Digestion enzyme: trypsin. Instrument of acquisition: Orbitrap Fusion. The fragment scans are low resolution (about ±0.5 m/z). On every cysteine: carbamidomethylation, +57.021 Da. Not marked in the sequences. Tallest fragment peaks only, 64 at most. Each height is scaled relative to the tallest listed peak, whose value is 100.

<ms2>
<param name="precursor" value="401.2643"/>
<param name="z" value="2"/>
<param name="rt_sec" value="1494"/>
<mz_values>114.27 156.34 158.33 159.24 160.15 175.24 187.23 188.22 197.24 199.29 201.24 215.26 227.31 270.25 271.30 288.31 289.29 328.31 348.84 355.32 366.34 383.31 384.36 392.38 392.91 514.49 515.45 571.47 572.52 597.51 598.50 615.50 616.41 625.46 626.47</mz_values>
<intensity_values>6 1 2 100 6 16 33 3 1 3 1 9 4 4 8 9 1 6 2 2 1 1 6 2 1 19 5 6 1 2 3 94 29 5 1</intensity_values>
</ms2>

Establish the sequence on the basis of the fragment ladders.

A neutral mass of 800.514 Da follows from the precursor at m/z 401.2643 with charge 2+.

The y ions, taken from the C-terminus, build up from water plus a proton (19.018):
y1 175.24: +156.22 = R
y? 514.49: +339.25 = residues not identified by this step
y? 615.50: +101.01 = T
Gap from the last y ion to MH+: 186.02 = a gap (could be W, or A + D, or E + G, or S + V, in either order)

Combined: (186.02 Da)T(339.25 Da)R. These steps give only the mass of each gap.

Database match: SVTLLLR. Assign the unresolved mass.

- SV: calculated 186.100, observed 186.02
- LLL: calculated 339.252, observed 339.25
Its calculated mass is 800.512 Da, and the precursor gives 800.514.

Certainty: almost certain, 98%
Assignments:
m/z 159.24: a2
m/z 615.50: y5
m/z 187.23: b2
m/z 616.41: y5 M+1
m/z 514.49: y4
m/z 175.24: y1
m/z 288.31: y2 or b3
m/z 271.30: y2-NH3
m/z 515.45: y4 M+1
m/z 598.50: y5-NH3
m/z 597.51: y5-H2O